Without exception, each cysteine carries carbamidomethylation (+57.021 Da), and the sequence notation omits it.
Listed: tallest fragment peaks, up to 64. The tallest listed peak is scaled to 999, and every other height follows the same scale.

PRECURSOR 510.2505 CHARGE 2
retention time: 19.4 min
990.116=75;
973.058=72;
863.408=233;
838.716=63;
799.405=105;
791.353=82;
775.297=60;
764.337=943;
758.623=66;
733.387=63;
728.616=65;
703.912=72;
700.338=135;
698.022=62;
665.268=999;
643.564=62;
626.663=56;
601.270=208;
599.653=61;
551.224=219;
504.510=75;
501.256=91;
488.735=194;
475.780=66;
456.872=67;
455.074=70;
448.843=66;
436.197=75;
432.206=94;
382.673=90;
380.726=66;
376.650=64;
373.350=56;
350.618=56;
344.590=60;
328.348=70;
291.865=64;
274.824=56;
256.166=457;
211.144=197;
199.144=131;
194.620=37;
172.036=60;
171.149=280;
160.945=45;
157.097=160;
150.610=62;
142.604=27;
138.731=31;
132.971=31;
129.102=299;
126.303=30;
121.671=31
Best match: GVVVNDNM[Oxidation]R
Confidence: confident, 99%
Chemical formula: C40H70N14O15S | Error: -0.1 ppm | Intensity explained: 64% | Cleavages seen: 5 of 8 | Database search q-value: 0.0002 | Organism: Dehalococcoides mccartyi | Residues the ladder does not order: G1-V2, N7-R9
Assignments: 665.268 y5 | 764.337 y6 | 256.166 b3 | 129.102 a2 | 171.149 internal VV-CO | 863.408 y7 | 551.224 y4 | 601.270 y5-CH4SO | 157.097 b2 | 700.338 y6-CH4SO | 199.144 internal VV | 799.405 y7-CH4SO | 432.206 y7++ | 382.673 y6++ | 436.197 y3

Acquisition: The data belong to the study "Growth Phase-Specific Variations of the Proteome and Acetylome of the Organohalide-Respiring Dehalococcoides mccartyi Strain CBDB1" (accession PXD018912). Sample species: Dehalococcoides mccartyi CBDB1. The sample: strain: CBDB1; material: cells; medium: carbonate-buffered synthetic medium with acetate, hydrogen and 1,2,3-trichlorobenzene. Protease for the digest: trypsin.